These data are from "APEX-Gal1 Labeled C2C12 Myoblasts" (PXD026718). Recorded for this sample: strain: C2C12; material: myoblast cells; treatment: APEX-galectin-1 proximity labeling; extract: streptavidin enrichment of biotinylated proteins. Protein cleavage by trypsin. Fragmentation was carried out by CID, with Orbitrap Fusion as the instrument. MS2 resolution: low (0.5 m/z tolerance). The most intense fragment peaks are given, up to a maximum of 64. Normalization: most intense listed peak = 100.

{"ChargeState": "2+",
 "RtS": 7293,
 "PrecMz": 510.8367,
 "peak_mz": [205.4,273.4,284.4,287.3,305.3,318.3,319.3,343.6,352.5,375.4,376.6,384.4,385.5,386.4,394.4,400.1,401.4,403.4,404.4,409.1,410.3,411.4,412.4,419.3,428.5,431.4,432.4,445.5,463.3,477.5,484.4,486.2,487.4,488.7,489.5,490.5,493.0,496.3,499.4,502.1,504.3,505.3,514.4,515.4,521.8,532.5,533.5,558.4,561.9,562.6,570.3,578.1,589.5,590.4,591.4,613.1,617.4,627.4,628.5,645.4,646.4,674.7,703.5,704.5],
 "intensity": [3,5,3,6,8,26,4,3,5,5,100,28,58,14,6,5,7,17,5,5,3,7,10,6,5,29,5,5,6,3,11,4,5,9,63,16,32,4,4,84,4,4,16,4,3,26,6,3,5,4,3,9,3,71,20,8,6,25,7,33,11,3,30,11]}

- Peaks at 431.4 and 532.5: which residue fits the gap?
  The difference is 101.1, which corresponds to threonine (T), residue mass 101.0.

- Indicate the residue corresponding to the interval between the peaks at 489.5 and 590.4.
  The difference is 100.9, which corresponds to threonine (T), residue mass 101.0.

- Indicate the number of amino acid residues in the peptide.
  Its length is 7 residues.

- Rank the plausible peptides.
  FGILTLK[TMT6plex]
Certainty: fairly confident

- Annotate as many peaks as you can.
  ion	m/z
b3	318.3
y1	376.6
a4	403.4
b4	431.4
b4 iso1	432.4
y2	489.5
y2 iso1	490.5
parent-H2O++	502.1
b5-H2O	514.4
b5-H2O iso1	515.4
b5	532.5
b5 iso1	533.5
y3	590.4
y3 iso1	591.4
b6-H2O	627.4
b6-H2O iso1	628.5
b6	645.4
b6 iso1	646.4
y4	703.5
y4 iso1	704.5

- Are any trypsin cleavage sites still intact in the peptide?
  Missed cleavages: none.

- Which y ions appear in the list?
  y1, y2, y3 and y4.

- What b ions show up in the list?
  b3, b4, b5 and b6.

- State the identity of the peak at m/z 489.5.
  Ion y2 is the peak at m/z 489.5: the last 2 residues (LK), charge 1+.